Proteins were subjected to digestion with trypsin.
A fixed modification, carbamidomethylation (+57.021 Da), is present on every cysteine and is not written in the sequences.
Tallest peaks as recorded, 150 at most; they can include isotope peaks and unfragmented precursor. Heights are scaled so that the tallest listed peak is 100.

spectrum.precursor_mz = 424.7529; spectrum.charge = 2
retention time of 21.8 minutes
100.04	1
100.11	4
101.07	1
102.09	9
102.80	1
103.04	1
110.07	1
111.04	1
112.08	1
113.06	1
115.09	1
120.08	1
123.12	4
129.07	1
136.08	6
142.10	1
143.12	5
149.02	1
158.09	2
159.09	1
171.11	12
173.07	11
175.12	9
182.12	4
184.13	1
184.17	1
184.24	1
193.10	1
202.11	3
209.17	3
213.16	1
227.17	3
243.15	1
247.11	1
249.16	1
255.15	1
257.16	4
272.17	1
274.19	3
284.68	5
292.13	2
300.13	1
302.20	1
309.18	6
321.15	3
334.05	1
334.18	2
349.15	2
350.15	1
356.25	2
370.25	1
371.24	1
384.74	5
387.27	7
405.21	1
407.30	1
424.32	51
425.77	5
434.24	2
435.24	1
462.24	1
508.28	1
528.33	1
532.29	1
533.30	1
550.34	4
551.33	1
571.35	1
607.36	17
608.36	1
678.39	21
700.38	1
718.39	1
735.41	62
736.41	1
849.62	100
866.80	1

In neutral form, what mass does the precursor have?
847.491 Da, calculated as (m/z − 1.00728) × 2.

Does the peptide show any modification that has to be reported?
None.

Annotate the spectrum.
175.12 [y1 +R]; 274.19 [y2 +V]; 387.27 [y3 +I]; 550.34 [y4 +Y]; 607.36 [y5 +G]; 678.39 [y6 +A]; 735.41 [y7 +G]; 171.11 [b2 +LG]; 462.24 [b5 +AGY]; 158.09 [y1-NH3]; 257.16 [y2-NH3]; 370.25 [y3-NH3]; 718.39 [y7-NH3]; 143.12 [a2]; 434.24 [a5]; 101.07 [internal GA-CO]; 129.07 [internal GA]; 213.16 [internal IV]; 292.13 [internal AGY]; 334.18 [internal GYI]; 349.15 [internal GAGY]; 405.21 [internal AGYI]; 136.08 [imm. Y]; 435.24 [a5 M+1]; 608.36 [y5 M+1]; 736.41 [y7 M+1]

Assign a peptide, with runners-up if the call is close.
LGAGYIVR
Reliability: 99%
Not ruled out: -

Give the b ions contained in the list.
b2 and b5.

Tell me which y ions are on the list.
y1, y2, y3, y4, y5, y6 and y7.

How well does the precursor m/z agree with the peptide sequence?
The m/z should be 424.7531 in theory, so the error is -0.4 ppm.

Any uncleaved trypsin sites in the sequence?
There are none.